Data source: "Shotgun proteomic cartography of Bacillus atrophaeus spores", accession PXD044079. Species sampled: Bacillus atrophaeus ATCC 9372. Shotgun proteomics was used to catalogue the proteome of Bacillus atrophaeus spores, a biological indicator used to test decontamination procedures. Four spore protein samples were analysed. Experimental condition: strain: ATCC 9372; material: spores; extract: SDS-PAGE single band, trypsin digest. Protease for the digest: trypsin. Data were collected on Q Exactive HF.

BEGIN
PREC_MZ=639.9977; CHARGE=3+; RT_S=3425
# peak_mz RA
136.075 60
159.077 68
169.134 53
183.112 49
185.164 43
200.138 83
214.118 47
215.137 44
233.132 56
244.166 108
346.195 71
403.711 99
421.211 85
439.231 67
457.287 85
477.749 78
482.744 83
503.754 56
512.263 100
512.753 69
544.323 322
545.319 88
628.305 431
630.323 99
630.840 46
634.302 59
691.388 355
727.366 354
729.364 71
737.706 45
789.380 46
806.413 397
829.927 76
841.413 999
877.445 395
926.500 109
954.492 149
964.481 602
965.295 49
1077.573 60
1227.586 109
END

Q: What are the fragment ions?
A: [(244.17, "y2 +PK"), (457.29, "y4 +GR"), (544.32, "y5 +S"), (691.39, "y6 +F"), (346.20, "y6²⁺"), (806.41, "y7 +D"), (403.71, "y7²⁺"), (877.45, "y8 +A"), (439.23, "y8²⁺"), (964.48, "y9 +S"), (482.74, "y9²⁺"), (1077.57, "y10 +I"), (628.31, "b5"), (727.37, "b6 +V"), (841.41, "b7 +N"), (421.21, "b7²⁺"), (954.49, "b8 +I"), (477.75, "b8²⁺"), (1227.59, "b11 +SAD"), (789.38, "y7-NH3"), (512.26, "b9-H2O²⁺"), (512.75, "b9-NH3²⁺"), (926.50, "a8"), (159.08, "int(SA)"), (214.12, "int(VN)")]

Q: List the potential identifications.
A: NRVEEVNISADFSGRPK - 99%

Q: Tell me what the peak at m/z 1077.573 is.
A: The ion observed at m/z 1077.573 is y10. It represents the last 10 residues (ISADFSGRPK), charge 1+.

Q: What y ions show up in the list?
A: y2, y4, y5, y6, y7, y8, y9 and y10.

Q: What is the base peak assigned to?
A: You are looking at b7 at m/z 841.413, which corresponds to the first 7 residues (NRVEEVN), charge 1+.

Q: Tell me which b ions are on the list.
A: b5, b6, b7, b8 and b11.